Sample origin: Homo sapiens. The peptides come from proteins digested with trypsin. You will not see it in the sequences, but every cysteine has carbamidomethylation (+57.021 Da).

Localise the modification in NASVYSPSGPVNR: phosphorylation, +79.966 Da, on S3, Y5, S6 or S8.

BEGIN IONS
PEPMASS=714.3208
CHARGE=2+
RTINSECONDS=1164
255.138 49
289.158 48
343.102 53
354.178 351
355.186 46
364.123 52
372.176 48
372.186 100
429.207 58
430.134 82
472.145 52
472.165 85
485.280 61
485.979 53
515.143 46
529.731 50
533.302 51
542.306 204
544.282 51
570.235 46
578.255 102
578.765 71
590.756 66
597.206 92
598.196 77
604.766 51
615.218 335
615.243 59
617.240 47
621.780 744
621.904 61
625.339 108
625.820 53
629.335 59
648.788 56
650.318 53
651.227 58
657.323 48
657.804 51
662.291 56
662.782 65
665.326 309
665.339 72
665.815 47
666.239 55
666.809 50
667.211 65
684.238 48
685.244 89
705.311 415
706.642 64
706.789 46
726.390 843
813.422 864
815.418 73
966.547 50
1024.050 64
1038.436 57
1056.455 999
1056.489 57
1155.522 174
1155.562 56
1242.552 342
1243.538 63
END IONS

The peptide is NASVY(ph)SPSGPVNR; the site is Y5. The evidence from b5 at 615.218 and y8 at 813.422 fits Y5 and not S6. The observation of y10++ at 578.255, y9 at 1056.455 and y10 at 1155.522 is consistent with Y5 and inconsistent with S3. Placement on Y5 fits b5 at 615.218, y7 at 726.390 and y8 at 813.422; placement on S8 does not.

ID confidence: near certain
Peak identities:
y2 289.16
b4-H2O 354.18
y7-NH3++ 355.19
b4 372.19
SVY(ph) internal 430.13
y4 485.28
y5 542.31
y10++ 578.26
b5-H2O 597.21
b5-NH3 598.20
b5 615.22
y11++ 621.78
y6 629.34
y12-NH3++ 648.79
parent-H3PO4++ 665.33
b6-H2O 684.24
parent-H2O++ 705.31
y7 726.39
y8 813.42
y9-H2O 1038.44
y9 1056.46
y10 1155.52
y11 1242.55